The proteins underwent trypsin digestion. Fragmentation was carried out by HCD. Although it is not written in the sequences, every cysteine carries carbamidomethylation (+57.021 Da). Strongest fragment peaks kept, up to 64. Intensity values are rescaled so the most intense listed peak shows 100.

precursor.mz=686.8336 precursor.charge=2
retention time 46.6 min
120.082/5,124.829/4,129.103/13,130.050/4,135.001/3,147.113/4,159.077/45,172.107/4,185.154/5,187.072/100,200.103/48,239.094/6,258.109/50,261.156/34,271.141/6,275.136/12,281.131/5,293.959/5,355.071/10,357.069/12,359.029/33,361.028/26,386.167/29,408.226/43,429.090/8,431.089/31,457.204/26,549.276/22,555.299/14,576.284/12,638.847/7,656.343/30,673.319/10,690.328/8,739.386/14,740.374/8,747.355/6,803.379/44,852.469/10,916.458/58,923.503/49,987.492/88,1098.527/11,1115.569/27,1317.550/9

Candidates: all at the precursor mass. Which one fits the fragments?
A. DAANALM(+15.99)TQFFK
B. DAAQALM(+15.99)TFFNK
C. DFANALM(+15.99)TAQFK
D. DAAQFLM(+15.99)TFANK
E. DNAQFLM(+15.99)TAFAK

Candidate B: DAAQALM(+15.99)TFFNK.

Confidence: 99%
Annotated peaks:
187.072 b2
987.492 y8
916.458 y7
258.109 b3
923.503 y8-CH4SO
200.103 int(AQ)
159.077 a2
803.379 y6
408.226 y3
261.156 y2
656.343 y5
386.167 b4
1115.569 y9
457.204 b5
549.276 y9-H2O++
555.299 y4
129.103 y1-H2O
1098.527 y9-NH3
852.469 y7-CH4SO
271.141 int(AAQ)
120.082 imm. F
147.113 y1
172.107 int(AQ-CO)